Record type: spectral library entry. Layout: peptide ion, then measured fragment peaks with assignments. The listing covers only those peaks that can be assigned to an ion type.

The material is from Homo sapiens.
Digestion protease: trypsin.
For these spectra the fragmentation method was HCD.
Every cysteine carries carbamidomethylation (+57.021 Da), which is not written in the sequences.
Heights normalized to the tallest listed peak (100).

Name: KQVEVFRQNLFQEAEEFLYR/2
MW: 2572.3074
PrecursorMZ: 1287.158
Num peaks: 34
101.072 11 imm. Q
112.088 11 imm. R-NH3
120.081 47 imm. F
136.076 27 imm. Y
158.093 18 y1-NH3
175.119 100 y1
200.139 12 int QV-CO
228.135 13 int QV
239.149 12 b2-H2O
240.133 17 b2-NH3
257.161 12 b2
321.156 30 y2-NH3
338.184 19 y2
356.231 14 b3
451.268 11 y3
584.342 11 b5
598.335 51 y4
727.375 38 y5
887.501 15 b7
927.457 44 y7
1045.030 20 y16²⁺
1045.527 34 y16²⁺+i
1056.508 11 y8
1129.603 11 b9
1184.573 11 y9
1278.667 52 parent-NH3²⁺
1331.622 16 y10
1558.744 12 y12
1559.757 15 y12+i
1646.859 12 b13
1647.873 18 b13+i
1686.813 11 y13
1687.812 15 y13+i
1846.924 10 b15
Reliability: 0.99